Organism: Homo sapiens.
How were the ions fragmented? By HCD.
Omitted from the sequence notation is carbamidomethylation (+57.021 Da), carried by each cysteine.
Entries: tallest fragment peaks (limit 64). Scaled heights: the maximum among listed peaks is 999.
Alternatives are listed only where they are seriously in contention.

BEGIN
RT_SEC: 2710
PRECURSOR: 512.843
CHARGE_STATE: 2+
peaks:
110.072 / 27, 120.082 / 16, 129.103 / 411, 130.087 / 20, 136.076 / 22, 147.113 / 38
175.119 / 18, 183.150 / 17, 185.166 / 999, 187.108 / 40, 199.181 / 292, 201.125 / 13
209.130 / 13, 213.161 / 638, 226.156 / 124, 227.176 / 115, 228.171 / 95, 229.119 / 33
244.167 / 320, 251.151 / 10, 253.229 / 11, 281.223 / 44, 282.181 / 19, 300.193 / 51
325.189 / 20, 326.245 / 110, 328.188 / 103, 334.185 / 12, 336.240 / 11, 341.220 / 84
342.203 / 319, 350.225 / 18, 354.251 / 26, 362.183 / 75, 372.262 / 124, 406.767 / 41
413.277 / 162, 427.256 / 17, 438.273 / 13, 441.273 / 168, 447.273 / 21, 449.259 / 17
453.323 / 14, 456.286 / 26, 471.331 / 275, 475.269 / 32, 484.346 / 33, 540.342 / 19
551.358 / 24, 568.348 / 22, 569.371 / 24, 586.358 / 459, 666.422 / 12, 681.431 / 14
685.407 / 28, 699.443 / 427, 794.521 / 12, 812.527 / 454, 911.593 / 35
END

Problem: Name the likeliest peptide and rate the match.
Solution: LVIIDVKPK
Posterior probability: 99%

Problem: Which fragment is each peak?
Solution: y1 = 147.113 | y2 = 244.167 | y3 = 372.262 | y4 = 471.331 | y5 = 586.358 | y6 = 699.443 | y6++ = 350.225 | y7 = 812.527 | y7++ = 406.767 | y8 = 911.593 | b2 = 213.161 | b3 = 326.245 | y1-H2O = 129.103 | y1-NH3 = 130.087 | y2-H2O = 226.156 | y3-H2O = 354.251 | y4-H2O = 453.323 | y5-H2O = 568.348 | y6-H2O = 681.431 | y6-H2O++ = 341.220 | y7-H2O = 794.521 | a2 = 185.166 | int(II-CO) = 199.181 | int(ID-CO) = 201.125 | int(II) = 227.176 | int(VK) = 228.171 | int(ID) = 229.119 | int(IDV) = 328.188 | int(IID) = 342.203 | int(VIID) = 441.273 | int(IDVK) = 456.286

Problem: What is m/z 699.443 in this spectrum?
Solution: Peak at m/z 699.443, assigned y6: the last 6 residues (IDVKPK), charge 1+.

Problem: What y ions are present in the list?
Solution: y1, y2, y3, y4, y5, y6, y7 and y8.

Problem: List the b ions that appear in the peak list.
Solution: b2 and b3.

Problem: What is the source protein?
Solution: 26S proteasome non-ATPase regulatory subunit 7 (PSMD7, P51665), residues 121 to 129.